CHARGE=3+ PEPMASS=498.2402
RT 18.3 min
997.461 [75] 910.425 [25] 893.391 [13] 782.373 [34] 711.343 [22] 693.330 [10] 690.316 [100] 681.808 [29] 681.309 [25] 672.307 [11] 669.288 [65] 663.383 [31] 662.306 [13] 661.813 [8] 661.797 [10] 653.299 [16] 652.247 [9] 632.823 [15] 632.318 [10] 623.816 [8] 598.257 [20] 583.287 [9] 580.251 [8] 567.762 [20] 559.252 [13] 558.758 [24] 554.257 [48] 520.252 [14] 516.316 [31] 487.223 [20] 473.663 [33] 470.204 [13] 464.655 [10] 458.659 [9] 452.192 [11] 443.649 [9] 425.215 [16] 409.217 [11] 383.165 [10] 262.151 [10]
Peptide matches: {"LGSTH[Oxidation]AQIDEYSR": "45%", "none of these": "55%"}
Neutral mass: 1491.699 Da
What each peak is:
997.461 [75] [?] 910.425 [25] [y_7] 893.391 [13] [y_7-NH3] 782.373 [34] [y_6] 711.343 [22] [b_7] 693.330 [10] [b_7-H2O] 690.316 [100] [y_12^2] 681.808 [29] [y_12-NH3^2] 681.309 [25] [y_12-H2O^2] 672.307 [11] [?] 669.288 [65] [y_5] 663.383 [31] [?] 662.306 [13] [?] 661.813 [8] [?] 661.797 [10] [y_11^2] 653.299 [16] [y_11-NH3^2] 652.247 [9] [?] 632.823 [15] [?] 632.318 [10] [?] 623.816 [8] [?] 598.257 [20] [?] 583.287 [9] [b_6] 580.251 [8] [?] 567.762 [20] [y_9^2] 559.252 [13] [y_9-NH3^2] 558.758 [24] [y_9-H2O^2] 554.257 [48] [y_4] 520.252 [14] [?] 516.316 [31] [?] 487.223 [20] [?] 473.663 [33] [?] 470.204 [13] [?] 464.655 [10] [?] 458.659 [9] [?] 452.192 [11] [?] 443.649 [9] [?] 425.215 [16] [y_3] 409.217 [11] [?] 383.165 [10] [?] 262.151 [10] [y_2]

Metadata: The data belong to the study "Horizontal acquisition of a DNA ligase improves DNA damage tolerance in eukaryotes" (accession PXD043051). The sample originates from Adineta vaga. Sample conditions: material: whole animal soluble protein extract. Proteins were digested with trypsin. Recorded on timsTOF Pro.